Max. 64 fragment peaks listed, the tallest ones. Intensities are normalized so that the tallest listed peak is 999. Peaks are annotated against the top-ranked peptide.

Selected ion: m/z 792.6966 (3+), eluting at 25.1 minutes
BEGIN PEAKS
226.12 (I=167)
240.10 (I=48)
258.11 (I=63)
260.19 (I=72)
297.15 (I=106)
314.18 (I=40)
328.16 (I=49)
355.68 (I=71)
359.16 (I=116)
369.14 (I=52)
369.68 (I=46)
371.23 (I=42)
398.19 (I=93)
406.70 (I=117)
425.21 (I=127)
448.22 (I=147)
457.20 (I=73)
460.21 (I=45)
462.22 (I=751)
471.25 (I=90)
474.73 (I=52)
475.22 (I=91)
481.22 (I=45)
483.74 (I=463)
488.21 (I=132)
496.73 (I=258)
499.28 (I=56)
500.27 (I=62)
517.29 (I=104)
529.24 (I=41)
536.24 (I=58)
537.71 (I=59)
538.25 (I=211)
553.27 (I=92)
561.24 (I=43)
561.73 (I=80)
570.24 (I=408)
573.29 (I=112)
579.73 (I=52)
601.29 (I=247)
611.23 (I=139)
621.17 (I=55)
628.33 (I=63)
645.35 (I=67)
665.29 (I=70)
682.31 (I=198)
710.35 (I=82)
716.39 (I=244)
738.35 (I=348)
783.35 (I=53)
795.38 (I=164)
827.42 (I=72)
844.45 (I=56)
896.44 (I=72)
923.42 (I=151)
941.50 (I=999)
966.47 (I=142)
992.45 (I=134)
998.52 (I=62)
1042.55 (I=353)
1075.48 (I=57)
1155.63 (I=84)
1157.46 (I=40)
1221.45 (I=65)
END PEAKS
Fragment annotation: 260.19 -> y2 +IK, 517.29 -> y4 +QE, 645.35 -> y5 +Q, 716.39 -> y6 +A, 844.45 -> y7 +Q, 941.50 -> y8 +P, 471.25 -> y8^2+, 1042.55 -> y9 +T, 1155.63 -> y10 +I, 359.16 -> b3 +SDR, 488.21 -> b4 +E, 601.29 -> b5 +L, 738.35 -> b6 +H, 369.68 -> b6^2+, 398.19 -> b7^2+ +G, 923.42 -> b8 +Q, 462.22 -> b8^2+, 537.71 -> b9^2+ +C(triox), 1221.45 -> b10 +M(ox), 611.23 -> b10^2+, 371.23 -> y3-H2O, 499.28 -> y4-H2O, 500.27 -> y4-NH3, 628.33 -> y5-NH3, 827.42 -> y7-NH3, 1157.46 -> b10-CH4SO, 460.21 -> a4, 573.29 -> a5, 710.35 -> a6, 226.12 -> PQ internal, 240.10 -> QE-H2O internal, 258.11 -> QE internal, 297.15 -> PQA internal, 328.16 -> QAQ internal, 425.21 -> PQAQ internal, 457.20 -> AQQE internal, 553.27 -> PQAQQ internal, 682.31 -> PQAQQE internal
Peptide call: SDRELHGQC(triox)M(ox)ITPQAQQEIK
Estimated confidence: good
Modified residues: trioxidation on C9 and oxidation on M10; Calculated monoisotopic mass: 2375.0846 Da; Share of listed intensity explained: 65%; Bonds covered: 15 of 19; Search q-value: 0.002; Taxon: Flavobacterium johnsoniae; Order not shown by the fragments: S1-R3, Q17-E18, I19-K20

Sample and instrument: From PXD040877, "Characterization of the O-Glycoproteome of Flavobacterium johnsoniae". Source species: Flavobacterium johnsoniae UW101. The sample: strain: UW101; material: soluble fraction; extract: SDS-PAGE gel bands, trypsin digest. Proteins were proteolysed with trypsin. Instrument used: Orbitrap Fusion Lumos.